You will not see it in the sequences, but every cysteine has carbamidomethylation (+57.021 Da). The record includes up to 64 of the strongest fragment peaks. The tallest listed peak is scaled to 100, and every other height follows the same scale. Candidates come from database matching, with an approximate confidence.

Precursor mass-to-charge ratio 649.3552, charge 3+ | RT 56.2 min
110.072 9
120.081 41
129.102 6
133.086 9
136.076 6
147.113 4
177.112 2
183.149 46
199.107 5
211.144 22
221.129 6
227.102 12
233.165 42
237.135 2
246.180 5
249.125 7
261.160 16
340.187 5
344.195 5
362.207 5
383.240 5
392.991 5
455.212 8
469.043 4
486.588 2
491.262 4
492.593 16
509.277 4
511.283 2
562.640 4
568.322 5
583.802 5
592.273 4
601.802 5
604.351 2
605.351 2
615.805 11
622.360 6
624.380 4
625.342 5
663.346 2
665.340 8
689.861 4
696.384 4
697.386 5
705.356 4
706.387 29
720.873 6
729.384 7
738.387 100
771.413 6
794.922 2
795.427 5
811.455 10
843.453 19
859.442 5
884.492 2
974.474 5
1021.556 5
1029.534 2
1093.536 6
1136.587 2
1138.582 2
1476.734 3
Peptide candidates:
* FLPLPEIDHIM[Oxidation]QLHVK | 0.99
Mods: oxidation on M11 | Molecular formula: C91H144N22O23S | Mass error: -3.0 ppm | Bonds covered: 13 of 15 | Species: Homo sapiens | Neutral mass: 1945.044 Da | Stretches of unproven order: F1-L2, Q12-L13
Labelled peaks:
147.11	y1
246.18	y2
383.24	y3
624.38	y5
771.41	y6
884.49	y7
1021.56	y8
511.28	y8++
1136.59	y9
625.34	y10++
689.86	y11++
738.39	y12++
794.92	y13++
843.45	y14++
562.64	y14+++
261.16	b2
697.39	b6
129.10	y1-H2O
706.39	y12-CH4SO++
729.38	y12-H2O++
811.46	y14-CH4SO++
233.17	a2
183.15	int LP-CO
199.11	int PE-CO
211.14	int LP
227.10	int PE
237.14	int HV
340.19	int LPE
455.21	int PEID
592.27	int PEIDH
705.36	int PEIDHI
110.07	immonium H
120.08	immonium F

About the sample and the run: The specimen is from Homo sapiens. Fragmentation: HCD.